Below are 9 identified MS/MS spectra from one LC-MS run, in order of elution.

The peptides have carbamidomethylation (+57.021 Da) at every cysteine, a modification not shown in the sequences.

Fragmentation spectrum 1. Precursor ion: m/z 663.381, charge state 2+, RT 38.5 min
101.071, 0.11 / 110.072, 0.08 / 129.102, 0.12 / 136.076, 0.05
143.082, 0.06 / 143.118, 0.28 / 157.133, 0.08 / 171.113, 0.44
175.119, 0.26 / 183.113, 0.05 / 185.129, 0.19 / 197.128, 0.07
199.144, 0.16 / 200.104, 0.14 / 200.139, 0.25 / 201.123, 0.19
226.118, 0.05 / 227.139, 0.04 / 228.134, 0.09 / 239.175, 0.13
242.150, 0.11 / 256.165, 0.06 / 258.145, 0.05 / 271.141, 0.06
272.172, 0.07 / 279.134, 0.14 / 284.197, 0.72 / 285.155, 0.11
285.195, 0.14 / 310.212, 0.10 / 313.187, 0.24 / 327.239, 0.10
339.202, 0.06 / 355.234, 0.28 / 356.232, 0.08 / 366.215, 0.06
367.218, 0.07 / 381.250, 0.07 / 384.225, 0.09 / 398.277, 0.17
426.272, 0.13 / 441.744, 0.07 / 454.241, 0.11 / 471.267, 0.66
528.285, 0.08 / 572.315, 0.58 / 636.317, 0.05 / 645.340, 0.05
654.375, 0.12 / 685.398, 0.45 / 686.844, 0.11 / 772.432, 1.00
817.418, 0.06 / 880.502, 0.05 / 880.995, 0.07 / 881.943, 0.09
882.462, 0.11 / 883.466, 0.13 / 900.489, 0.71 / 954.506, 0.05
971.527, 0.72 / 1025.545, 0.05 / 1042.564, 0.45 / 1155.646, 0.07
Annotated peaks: 175.12 (y1 +R); 471.27 (y4 +PQA); 572.32 (y5 +T); 685.40 (y6 +I); 772.43 (y7 +S); 900.49 (y8 +Q); 971.53 (y9 +A); 1042.56 (y10 +A); 1155.65 (y11 +L); 171.11 (b2 +GI); 284.20 (b3 +L); 355.23 (b4 +A); 426.27 (b5 +A); 454.24 (y4-NH3); 883.47 (y8-NH3); 441.74 (y8-H2O^2); 954.51 (y9-NH3); 1025.55 (y10-NH3); 143.12 (a2); 327.24 (a4); 398.28 (a5); 654.38 (precursor-H2O^2); 143.08 (internal AA); 157.13 (internal LA-CO); 183.11 (internal SI-H2O); 185.13 (internal LA); 200.10 (internal AQ); 201.12 (internal SI); 226.12 (internal PQ); 256.17 (internal LAA); 271.14 (internal AAQ); 384.23 (internal LAAQ); 101.07 (immonium Q)
Plausible peptides:
1) GILAAQSITPQAR	0.99
From protein: Endonuclease NucS (nucS, Q0RDC6)

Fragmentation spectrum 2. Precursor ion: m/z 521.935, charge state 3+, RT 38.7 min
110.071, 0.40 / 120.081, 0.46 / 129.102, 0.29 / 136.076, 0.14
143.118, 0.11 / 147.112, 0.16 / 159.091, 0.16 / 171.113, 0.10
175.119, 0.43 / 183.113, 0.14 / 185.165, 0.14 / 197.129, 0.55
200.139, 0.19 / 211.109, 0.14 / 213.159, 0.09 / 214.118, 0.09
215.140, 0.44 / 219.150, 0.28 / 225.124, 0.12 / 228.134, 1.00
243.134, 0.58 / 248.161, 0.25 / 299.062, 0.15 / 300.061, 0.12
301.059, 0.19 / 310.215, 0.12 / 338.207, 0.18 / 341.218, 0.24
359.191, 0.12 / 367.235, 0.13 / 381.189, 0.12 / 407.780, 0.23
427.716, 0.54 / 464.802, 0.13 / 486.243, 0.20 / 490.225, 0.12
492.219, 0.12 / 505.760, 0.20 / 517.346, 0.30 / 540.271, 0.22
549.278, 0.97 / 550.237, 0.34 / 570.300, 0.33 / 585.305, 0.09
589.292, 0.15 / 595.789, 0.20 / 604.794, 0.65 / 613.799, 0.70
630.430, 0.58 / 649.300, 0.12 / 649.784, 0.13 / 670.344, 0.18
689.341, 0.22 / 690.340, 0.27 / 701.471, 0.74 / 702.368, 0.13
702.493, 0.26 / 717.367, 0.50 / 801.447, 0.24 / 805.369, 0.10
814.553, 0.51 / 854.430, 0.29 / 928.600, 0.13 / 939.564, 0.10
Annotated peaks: 147.11 (y1 +K); 248.16 (y2 +T); 570.30 (y5 +GHQ); 717.37 (y6 +F); 359.19 (y6^2); 854.43 (y7 +H); 427.72 (y7^2); 505.76 (y9^2 +GV); 549.28 (y10^2 +S); 613.80 (y11^2 +E); 670.34 (y12^2 +L); 225.12 (b2 +[Gln->pyro-Glu]-QL); 338.21 (b3 +L); 129.10 (y1-H2O); 540.27 (y10-H2O^2); 604.79 (y11-H2O^2); 197.13 (a2); 310.22 (a3); 381.19 (internal SGVH); 110.07 (immonium H); 120.08 (immonium F)
Plausible peptides:
1) [Gln->pyro-Glu]-QLLESGVHFGHQTK	0.99
From protein: Small ribosomal subunit protein uS2 (rpsB, Q0RDQ4)

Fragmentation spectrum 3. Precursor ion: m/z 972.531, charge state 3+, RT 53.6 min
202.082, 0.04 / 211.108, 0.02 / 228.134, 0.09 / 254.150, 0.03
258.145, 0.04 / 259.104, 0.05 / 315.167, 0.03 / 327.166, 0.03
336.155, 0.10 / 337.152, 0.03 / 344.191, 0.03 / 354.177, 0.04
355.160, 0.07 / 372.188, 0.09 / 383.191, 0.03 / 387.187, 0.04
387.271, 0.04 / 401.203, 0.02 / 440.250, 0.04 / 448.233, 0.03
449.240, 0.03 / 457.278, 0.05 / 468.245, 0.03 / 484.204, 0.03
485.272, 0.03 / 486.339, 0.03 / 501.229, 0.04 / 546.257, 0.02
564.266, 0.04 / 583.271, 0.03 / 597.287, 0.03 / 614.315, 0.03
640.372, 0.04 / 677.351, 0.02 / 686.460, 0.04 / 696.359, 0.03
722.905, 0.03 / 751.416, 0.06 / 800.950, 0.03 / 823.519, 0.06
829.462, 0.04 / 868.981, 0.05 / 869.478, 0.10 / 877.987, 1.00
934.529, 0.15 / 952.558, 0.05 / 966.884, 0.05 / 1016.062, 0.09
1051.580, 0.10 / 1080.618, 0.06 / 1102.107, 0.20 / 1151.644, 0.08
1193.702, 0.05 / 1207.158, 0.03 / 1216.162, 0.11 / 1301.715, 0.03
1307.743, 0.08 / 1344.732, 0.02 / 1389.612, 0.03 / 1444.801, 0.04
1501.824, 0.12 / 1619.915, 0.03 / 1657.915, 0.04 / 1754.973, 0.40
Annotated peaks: 387.27 (y3 +LVR); 486.34 (y4 +V); 686.46 (y6 +SI); 823.52 (y7 +H); 952.56 (y8 +E); 1080.62 (y9 +Q); 1193.70 (y10 +L); 1307.74 (y11 +N); 1444.80 (y12 +H); 722.91 (y12^2); 1501.82 (y13 +G); 751.42 (y13^2); 800.95 (y14^2 +V); 1657.92 (y15 +G); 829.46 (y15^2); 1754.97 (y16 +P); 877.99 (y16^2); 934.53 (y17^2 +I); 1016.06 (y18^2 +Y); 1051.58 (y19^2 +A); 1102.11 (y20^2 +T); 1151.64 (y21^2 +V); 1216.16 (y22^2 +E); 1344.73 (y25^2 +SGI); 228.13 (b2 +LN); 315.17 (b3 +S); 372.19 (b4 +G); 485.27 (b5 +I); 614.32 (b6 +E); 868.98 (y16-H2O^2); 869.48 (y16-NH3^2); 1207.16 (y22-H2O^2); 211.11 (b2-NH3); 354.18 (b4-H2O); 355.16 (b4-NH3); 468.25 (b5-NH3); 597.29 (b6-NH3); 696.36 (b7-NH3); 344.19 (a4); 457.28 (a5); 202.08 (internal NS); 254.15 (internal PGV); 258.15 (internal SGI); 259.10 (internal NSG); 336.16 (internal TAY); 387.19 (internal SGIE); 401.20 (internal EVTA); 448.23 (internal PGVGH); 449.24 (internal TAYI)
Plausible peptides:
1) LNSGIEVTAYIPGVGHNLQEHSIVLVR	0.99
From protein: Small ribosomal subunit protein uS12 (rpsL, Q0RRS6)

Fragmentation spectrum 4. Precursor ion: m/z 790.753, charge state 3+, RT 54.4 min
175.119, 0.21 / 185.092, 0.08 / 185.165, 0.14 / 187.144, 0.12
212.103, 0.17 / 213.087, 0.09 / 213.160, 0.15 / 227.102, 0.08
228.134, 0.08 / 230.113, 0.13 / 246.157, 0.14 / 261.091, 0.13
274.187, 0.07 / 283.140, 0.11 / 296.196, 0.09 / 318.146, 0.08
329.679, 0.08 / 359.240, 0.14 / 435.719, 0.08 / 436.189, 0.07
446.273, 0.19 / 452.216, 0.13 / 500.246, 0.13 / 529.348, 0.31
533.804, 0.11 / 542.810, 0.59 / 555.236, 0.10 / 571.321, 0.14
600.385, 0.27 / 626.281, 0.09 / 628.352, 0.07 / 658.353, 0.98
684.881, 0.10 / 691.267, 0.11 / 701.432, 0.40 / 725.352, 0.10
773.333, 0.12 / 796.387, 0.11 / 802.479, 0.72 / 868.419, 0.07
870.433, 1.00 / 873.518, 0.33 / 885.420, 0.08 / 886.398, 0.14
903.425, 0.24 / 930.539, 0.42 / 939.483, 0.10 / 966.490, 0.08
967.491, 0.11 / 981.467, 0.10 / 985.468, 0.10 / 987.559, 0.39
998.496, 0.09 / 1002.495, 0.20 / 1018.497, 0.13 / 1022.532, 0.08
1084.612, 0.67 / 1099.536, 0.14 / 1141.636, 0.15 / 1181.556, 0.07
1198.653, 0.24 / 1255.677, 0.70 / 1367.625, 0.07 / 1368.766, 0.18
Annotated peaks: 175.12 (y1 +R); 246.16 (y2 +A); 359.24 (y3 +L); 529.35 (y5 +GL); 600.39 (y6 +A); 701.43 (y7 +T); 802.48 (y8 +T); 873.52 (y9 +A); 930.54 (y10 +G); 987.56 (y11 +G); 1084.61 (y12 +P); 542.81 (y12^2); 1141.64 (y13 +G); 571.32 (y13^2); 1198.65 (y14 +G); 1255.68 (y15 +G); 1368.77 (y16 +I); 684.88 (y16^2); 261.09 (b2 +ME); 691.27 (b6); 903.43 (b8 +VL); 1002.50 (b9 +V); 533.80 (y12-H2O^2); 885.42 (b8-H2O); 886.40 (b8-NH3); 985.47 (b9-NH3); 185.17 (internal VL-CO); 212.10 (internal GGP); 213.16 (internal VL); 228.13 (internal QV); 230.11 (internal TQ); 283.14 (internal PGGA)
Plausible peptides:
1) MENSTQVLVIGGGPGGATTAGLLAR	0.99
From protein: Halogenase (FRAAL4634, Q0RGW0)

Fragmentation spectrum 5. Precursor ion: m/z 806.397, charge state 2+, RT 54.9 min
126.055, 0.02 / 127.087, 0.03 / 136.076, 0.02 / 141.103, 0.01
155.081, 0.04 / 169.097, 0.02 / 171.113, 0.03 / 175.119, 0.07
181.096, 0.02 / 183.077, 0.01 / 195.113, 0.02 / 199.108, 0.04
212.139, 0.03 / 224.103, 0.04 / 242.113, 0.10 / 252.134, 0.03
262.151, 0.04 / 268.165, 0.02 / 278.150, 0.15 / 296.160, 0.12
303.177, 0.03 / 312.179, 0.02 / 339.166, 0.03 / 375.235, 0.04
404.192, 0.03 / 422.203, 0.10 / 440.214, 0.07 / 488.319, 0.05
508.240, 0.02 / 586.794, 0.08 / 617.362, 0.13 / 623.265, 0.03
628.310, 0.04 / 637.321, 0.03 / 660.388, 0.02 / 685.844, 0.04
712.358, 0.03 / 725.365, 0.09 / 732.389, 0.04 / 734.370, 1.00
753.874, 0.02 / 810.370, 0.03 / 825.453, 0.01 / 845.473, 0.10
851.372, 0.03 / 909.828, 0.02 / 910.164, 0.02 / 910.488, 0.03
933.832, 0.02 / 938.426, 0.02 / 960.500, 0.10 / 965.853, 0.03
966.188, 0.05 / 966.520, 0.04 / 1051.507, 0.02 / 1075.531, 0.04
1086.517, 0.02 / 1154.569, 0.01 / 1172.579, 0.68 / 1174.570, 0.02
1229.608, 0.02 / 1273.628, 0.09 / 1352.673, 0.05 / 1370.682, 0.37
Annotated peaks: 175.12 (y1 +R); 262.15 (y2 +S); 375.24 (y3 +L); 488.32 (y4 +L); 617.36 (y5 +E); 732.39 (y6 +D); 845.47 (y7 +L); 960.50 (y8 +D); 1075.53 (y9 +D); 1172.58 (y10 +P); 586.79 (y10^2); 1273.63 (y11 +T); 637.32 (y11^2); 1370.68 (y12 +P); 685.84 (y12^2); 734.37 (y13^2 +P); 242.11 (b3 +SGP); 339.17 (b4 +P); 440.21 (b5 +T); 1154.57 (y10-H2O); 628.31 (y11-H2O^2); 1352.67 (y12-H2O); 725.37 (y13-H2O^2); 753.87 (y14-H2O^2); 224.10 (b3-H2O); 422.20 (b5-H2O); 127.09 (internal GP-CO); 155.08 (internal GP); 171.11 (internal PT-CO); 181.10 (internal PT-H2O); 195.11 (internal PP); 199.11 (internal PT); 252.13 (internal GPP); 278.15 (internal PPT-H2O); 296.16 (internal PPT); 508.24 (internal PPTPD); 623.27 (internal PPTPDD)
Plausible peptides:
1) SGPPTPDDLDELLSR	0.99
From protein: Nucleotide-binding protein (FRAAL6506, Q0RBQ5)

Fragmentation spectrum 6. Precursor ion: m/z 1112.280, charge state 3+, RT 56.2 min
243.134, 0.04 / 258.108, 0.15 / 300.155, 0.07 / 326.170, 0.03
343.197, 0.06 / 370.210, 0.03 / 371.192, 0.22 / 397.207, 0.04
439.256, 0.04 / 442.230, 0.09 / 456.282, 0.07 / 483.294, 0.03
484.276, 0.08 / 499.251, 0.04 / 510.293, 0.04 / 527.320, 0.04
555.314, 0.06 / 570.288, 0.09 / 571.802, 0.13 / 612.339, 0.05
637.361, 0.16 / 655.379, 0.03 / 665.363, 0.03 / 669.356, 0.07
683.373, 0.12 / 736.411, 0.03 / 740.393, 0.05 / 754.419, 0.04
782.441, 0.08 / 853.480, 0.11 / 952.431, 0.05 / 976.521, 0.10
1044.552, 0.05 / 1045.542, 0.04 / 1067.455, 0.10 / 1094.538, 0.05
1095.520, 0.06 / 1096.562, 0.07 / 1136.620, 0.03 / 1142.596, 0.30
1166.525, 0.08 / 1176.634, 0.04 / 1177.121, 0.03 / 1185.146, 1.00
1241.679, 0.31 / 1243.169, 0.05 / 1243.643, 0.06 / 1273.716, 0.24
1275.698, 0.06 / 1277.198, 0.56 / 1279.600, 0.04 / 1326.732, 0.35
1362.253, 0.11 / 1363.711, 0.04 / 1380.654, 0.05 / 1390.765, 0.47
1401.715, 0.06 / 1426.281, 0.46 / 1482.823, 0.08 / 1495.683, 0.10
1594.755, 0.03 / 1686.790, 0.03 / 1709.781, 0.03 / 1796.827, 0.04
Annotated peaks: 736.41 (y8); 1273.72 (y14); 637.36 (y14^2); 1044.55 (y23^2); 1136.62 (y25^2 +AL); 1185.15 (y26^2 +P); 1241.68 (y27^2 +L); 1277.20 (y28^2 +A); 1326.73 (y29^2 +V); 1362.25 (y30^2 +A); 1390.77 (y31^2 +G); 1426.28 (y32^2 +A); 1482.82 (y33^2 +I); 258.11 (b3 +AGE); 371.19 (b4 +L); 484.28 (b5 +I); 555.31 (b6 +A); 612.34 (b7 +G); 683.37 (b8 +A); 782.44 (b9 +V); 853.48 (b10 +A); 1176.63 (y26-NH3^2); 665.36 (b8-H2O); 343.20 (a4); 456.28 (a5); 527.32 (a6); 655.38 (a8); 243.13 (internal EL); 300.16 (internal GEL)
Plausible peptides:
1) AGELIAGAVALPALNVTLSAGGDAPAAARPAAAGPPR	0.90
From protein: CysQ protein homolog (FRAAL2107, Q0RNY0)
Probable co-eluting peptide: GQGDASDVDTLVDACDNIFGR, charge 2, m/z 1112.99; its peaks: 952.43 (y8); 1067.46 (y9); 1166.53 (y10); 1380.65 (y12); 1495.68 (y13); 1594.76 (y14); 1709.78 (y15)

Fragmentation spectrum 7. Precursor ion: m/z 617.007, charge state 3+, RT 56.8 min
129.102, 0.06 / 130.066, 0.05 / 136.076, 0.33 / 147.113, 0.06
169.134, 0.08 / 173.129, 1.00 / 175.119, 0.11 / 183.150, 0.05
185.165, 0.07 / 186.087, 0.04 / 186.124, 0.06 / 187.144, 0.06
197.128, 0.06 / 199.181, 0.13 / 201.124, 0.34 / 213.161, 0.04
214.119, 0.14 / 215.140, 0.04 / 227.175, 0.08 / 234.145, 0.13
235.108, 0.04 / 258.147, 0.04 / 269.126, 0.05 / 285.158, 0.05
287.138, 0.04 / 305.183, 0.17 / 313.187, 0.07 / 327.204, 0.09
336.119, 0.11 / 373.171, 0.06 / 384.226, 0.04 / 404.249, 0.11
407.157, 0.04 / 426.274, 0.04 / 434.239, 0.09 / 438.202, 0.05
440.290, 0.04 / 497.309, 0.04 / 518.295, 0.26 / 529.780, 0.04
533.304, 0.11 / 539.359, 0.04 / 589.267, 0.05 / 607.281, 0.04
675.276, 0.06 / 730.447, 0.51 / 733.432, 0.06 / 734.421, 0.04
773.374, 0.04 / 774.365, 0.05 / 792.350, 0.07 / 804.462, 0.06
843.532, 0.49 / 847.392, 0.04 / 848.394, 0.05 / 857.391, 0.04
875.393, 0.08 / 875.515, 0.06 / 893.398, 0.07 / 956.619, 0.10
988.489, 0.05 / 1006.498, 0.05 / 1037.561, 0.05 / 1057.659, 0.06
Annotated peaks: 147.11 (y1 +K); 234.15 (y2 +S); 305.18 (y3 +A); 404.25 (y4 +V); 518.30 (y5 +N); 730.45 (y7 +IV); 843.53 (y8 +L); 956.62 (y9 +L); 1057.66 (y10 +T); 201.12 (b2 +SL); 258.15 (b3 +G); 373.17 (b4 +D); 607.28 (b6 +YA); 792.35 (b8 +GQ); 893.40 (b9 +T); 1006.50 (b10 +L); 129.10 (y1-H2O); 589.27 (b6-H2O); 875.39 (b9-H2O); 988.49 (b10-H2O); 173.13 (a2); 185.17 (internal IV-CO); 186.09 (internal GQ); 186.12 (internal VN-CO); 187.14 (internal TL-CO); 197.13 (internal TL-H2O); 199.18 (internal LL-CO); 213.16 (internal IV); 214.12 (internal VN); 215.14 (internal TL); 227.18 (internal LL); 235.11 (internal YA); 269.13 (internal GQT-H2O); 285.16 (internal NVA); 287.14 (internal GQT); 313.19 (internal VNV); 327.20 (internal IVN); 336.12 (internal GDY); 384.23 (internal VNVA); 407.16 (internal GDYA); 426.27 (internal IVNV); 440.29 (internal LIVN); 136.08 (immonium Y)
Plausible peptides:
1) SLGDYAGQTLLIVNVASK	0.99
From protein: Glutathione peroxidase (btuE, Q0RPU4)

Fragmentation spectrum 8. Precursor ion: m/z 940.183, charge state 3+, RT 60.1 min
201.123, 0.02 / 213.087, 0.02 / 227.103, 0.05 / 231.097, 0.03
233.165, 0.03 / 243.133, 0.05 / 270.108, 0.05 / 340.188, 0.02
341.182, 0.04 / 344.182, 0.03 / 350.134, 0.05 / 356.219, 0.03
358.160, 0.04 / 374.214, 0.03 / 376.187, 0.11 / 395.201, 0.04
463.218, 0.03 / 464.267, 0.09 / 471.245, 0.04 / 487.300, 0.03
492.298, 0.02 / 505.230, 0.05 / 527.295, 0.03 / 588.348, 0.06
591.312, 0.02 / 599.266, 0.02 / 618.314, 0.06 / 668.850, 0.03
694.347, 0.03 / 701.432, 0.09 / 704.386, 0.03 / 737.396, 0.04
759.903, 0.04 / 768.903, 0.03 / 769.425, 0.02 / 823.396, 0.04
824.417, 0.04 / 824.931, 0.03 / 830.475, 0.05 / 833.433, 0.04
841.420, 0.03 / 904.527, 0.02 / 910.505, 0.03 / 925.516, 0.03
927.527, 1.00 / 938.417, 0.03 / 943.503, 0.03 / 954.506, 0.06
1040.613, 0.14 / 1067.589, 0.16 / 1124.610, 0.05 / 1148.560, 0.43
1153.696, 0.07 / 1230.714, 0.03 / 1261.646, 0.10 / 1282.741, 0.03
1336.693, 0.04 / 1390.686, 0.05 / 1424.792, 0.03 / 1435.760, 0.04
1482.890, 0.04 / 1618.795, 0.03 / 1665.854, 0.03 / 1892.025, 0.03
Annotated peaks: 374.21 (y3 +AQR); 487.30 (y4 +L); 588.35 (y5 +T); 701.43 (y6 +L); 830.48 (y7 +E); 927.53 (y8 +P); 464.27 (y8^2); 1040.61 (y9 +L); 1153.70 (y10 +L); 1282.74 (y11 +E); 350.13 (b3 +YGE); 463.22 (b4 +L); 841.42 (b8); 954.51 (b9 +L); 1067.59 (b10 +I); 1124.61 (b11 +G); 1336.69 (b13 +PD); 668.85 (b13^2); 1435.76 (b14 +V); 768.90 (b15^2 +T); 1665.85 (b16 +E); 833.43 (b16^2); 1892.03 (b18 +LL); 910.51 (y8-NH3); 759.90 (b15-H2O^2); 824.42 (b16-H2O^2); 201.12 (internal VT); 213.09 (internal PD); 227.10 (internal PE); 231.10 (internal TE); 243.13 (internal EL); 270.11 (internal GPD); 340.19 (internal LPE); 344.18 (internal TEL); 356.22 (internal ELL)
Plausible peptides:
1) YGELLGAHLIGPDVTELLPELTLAQR	0.99
From protein: Dihydrolipoyl dehydrogenase (lpd, Q0RJR2)

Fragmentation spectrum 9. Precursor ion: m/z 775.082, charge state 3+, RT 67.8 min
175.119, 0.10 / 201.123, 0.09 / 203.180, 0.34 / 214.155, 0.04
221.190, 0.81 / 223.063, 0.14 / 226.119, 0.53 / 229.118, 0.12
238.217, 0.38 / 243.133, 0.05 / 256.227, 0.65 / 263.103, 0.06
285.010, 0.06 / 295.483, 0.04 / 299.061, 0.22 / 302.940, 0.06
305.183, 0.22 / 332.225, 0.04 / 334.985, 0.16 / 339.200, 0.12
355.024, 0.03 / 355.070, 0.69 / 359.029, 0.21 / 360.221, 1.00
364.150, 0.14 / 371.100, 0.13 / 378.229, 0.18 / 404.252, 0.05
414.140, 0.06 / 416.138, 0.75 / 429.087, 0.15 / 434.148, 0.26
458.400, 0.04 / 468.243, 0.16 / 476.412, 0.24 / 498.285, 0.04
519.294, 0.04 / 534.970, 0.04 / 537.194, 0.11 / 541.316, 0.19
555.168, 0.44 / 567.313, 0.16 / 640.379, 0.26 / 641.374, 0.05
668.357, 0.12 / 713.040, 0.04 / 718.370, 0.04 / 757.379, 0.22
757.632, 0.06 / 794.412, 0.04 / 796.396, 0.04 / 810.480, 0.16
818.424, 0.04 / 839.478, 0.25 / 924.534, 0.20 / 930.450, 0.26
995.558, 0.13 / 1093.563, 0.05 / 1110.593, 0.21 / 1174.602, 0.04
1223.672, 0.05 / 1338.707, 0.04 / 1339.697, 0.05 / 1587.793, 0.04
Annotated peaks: 305.18 (y3 +SAK); 404.25 (y4 +V); 541.32 (y5 +H); 640.38 (y6 +V); 810.48 (y8 +GI); 924.53 (y9 +N); 995.56 (y10 +A); 498.29 (y10^2); 1110.59 (y11 +D); 1223.67 (y12 +I); 1338.71 (y13 +D); 201.12 (y2-NH3); 1093.56 (y11-NH3)
Plausible peptides:
1) GLPQIEVTFDIDANGIVHVSAK	0.90
From protein: Chaperone protein DnaK (dnaK, Q0RBC4)

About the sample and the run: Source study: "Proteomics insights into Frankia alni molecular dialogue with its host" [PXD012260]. organism=Frankia alni ACN14a. Proteolytic enzyme: trypsin. MS/MS acquired on Q Exactive.